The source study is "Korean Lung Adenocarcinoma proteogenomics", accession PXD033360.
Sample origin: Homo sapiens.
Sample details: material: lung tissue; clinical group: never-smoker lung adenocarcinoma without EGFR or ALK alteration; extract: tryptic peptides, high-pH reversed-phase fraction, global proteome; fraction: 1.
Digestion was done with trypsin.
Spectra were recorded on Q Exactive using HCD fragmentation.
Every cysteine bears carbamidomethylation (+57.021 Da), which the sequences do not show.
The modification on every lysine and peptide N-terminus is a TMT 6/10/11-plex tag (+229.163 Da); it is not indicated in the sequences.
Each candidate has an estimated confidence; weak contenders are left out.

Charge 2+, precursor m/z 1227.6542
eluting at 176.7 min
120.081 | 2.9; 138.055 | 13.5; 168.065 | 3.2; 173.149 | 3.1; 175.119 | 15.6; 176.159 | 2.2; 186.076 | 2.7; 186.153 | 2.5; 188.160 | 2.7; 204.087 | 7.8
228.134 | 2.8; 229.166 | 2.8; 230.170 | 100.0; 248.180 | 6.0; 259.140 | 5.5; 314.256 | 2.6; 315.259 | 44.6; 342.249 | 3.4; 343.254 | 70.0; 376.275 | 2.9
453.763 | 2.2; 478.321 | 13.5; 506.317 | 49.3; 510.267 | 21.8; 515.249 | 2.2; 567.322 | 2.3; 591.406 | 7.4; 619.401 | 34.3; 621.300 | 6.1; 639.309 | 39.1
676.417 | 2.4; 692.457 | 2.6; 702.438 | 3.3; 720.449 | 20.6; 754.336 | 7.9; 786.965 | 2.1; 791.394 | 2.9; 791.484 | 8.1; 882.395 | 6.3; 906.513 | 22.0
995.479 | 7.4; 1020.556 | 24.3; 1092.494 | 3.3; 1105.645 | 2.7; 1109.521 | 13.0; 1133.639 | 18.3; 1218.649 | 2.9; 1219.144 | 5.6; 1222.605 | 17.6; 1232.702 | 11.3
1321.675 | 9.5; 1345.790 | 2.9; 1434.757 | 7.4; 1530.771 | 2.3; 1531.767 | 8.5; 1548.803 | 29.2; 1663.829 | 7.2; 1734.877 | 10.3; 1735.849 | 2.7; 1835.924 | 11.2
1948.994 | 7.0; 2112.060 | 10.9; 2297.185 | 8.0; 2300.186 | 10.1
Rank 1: IYLTADNLVLNLQDESFTR
Chance of being right: 99%
Modified residues: only the fixed ones
Monoisotopic mass: 2453.3005 Da
Mass error: -2.7 ppm
Matched intensity: 88%
Backbone bonds with an ion: 16 of 18
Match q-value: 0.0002
Taxon: Homo sapiens
Residues the ladder does not order: S16-T18
Labelled peaks:
| m/z | ion |
|---|---|
| 120.081 | F immonium |
| 175.119 | y1 |
| 228.134 | internal NL |
| 230.170 | tag ion |
| 259.140 | y2-NH3 |
| 315.259 | a1 |
| 343.254 | b1 |
| 478.321 | a2 |
| 506.317 | b2 |
| 510.267 | y4 |
| 591.406 | a3 |
| 619.401 | b3 |
| 621.300 | y5-H2O |
| 639.309 | y5 |
| 692.457 | a4 |
| 702.438 | b4-H2O |
| 720.449 | b4 |
| 754.336 | y6 |
| 791.484 | b5 |
| 882.395 | y7 |
| 906.513 | b6 |
| 995.479 | y8 |
| 1020.556 | b7 |
| 1092.494 | y9-NH3 |
| 1105.645 | a8 |
| 1109.521 | y9 |
| 1133.639 | b8 |
| 1218.649 | p-H2O 2+ |
| 1219.144 | p-NH3 2+ |
| 1222.605 | y10 |
| 1232.702 | b9 |
| 1321.675 | y11 |
| 1345.790 | b10 |
| 1434.757 | y12 |
| 1531.767 | y13-NH3 |
| 1548.803 | y13 |
| 1663.829 | y14 |
| 1734.877 | y15 |
| 1835.924 | y16 |
| 1948.994 | y17 |
| 2112.060 | y18 |